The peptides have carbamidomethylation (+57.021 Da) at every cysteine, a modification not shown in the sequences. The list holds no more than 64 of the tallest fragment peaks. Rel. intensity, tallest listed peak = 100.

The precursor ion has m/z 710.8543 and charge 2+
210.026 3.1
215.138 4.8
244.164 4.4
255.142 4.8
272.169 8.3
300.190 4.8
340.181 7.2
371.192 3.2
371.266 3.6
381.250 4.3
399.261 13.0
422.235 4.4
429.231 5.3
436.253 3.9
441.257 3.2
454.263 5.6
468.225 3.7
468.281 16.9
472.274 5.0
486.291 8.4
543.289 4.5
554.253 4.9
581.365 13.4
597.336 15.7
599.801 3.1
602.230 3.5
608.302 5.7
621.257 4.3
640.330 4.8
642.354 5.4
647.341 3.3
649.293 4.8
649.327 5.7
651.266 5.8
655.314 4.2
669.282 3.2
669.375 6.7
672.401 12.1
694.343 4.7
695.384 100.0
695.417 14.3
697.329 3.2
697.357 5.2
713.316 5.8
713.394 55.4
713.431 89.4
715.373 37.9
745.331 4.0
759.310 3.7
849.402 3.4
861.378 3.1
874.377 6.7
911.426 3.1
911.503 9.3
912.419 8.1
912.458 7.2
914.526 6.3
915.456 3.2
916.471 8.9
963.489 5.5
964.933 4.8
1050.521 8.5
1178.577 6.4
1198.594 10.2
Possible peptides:
1. LEQSLNQGEGFAK (very likely, 90%)
PTMs: none
Molecular formula: C61H97N17O22
Mass error: -3.8 ppm
Intensity explained: 6%
Order not fixed by the main ion series: L1-E2, L5-Q7, G8-E9, G10-K13
Identified fragments: 1050.52 (y10); 1178.58 (y11); 608.30 (y6); 963.49 (y9); 215.14 (a2); 422.24 (y4); 371.19 (b3)

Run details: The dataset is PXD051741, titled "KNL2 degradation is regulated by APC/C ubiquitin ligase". Source organism: Arabidopsis thaliana. Experimental condition: extract: IgG bead affinity purification, in-gel tryptic digest. Digestion protease: trypsin. The measurements were made on maXis.